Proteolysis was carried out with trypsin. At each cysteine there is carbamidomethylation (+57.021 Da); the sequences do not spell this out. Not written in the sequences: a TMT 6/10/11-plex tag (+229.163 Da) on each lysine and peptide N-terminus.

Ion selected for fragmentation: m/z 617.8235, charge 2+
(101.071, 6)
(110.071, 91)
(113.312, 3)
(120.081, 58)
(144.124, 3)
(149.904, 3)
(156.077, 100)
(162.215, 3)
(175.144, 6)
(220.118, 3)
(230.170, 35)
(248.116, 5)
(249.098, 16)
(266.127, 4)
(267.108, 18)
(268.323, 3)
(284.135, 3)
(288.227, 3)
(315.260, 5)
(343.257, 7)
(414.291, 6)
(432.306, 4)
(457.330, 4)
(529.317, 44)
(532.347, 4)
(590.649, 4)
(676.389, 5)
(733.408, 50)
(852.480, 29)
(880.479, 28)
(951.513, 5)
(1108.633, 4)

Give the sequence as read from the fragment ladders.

At charge 2+, a precursor m/z of 617.8235 gives a neutral mass of 1233.632 Da.

b ions in order from the N-terminus, measured from a proton (1.007):
b1 343.257: +342.250 = L/I with the terminal +229.16
b2 414.291: +71.034 = A
b3 529.317: +115.026 = D
b4 676.389: +147.072 = F
b5 733.408: +57.019 = G
b6 880.479: +147.071 = F
b7 951.513: +71.034 = A
Beyond the last b ion, up to the whole peptide (MH+, less water): 265.12 = a gap that could be H + Q

That gives LADFGFA<265.12>; these steps do not settle the rest. L is written for L/I.

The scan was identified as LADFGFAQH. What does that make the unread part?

265.12: QH, 265.117 by calculation
The whole peptide comes to 1233.635 Da, against 1233.632 measured.

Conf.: very high, 99%
Peak identities:
  101.071 Q immonium
  110.071 H immonium
  120.081 F immonium
  156.077 y1
  230.170 tag ion
  267.108 y2-17
  284.135 y2
  315.260 a1
  343.257 b1
  414.291 b2
  529.317 b3
  676.389 b4
  733.408 b5
  852.480 a6
  880.479 b6
  951.513 b7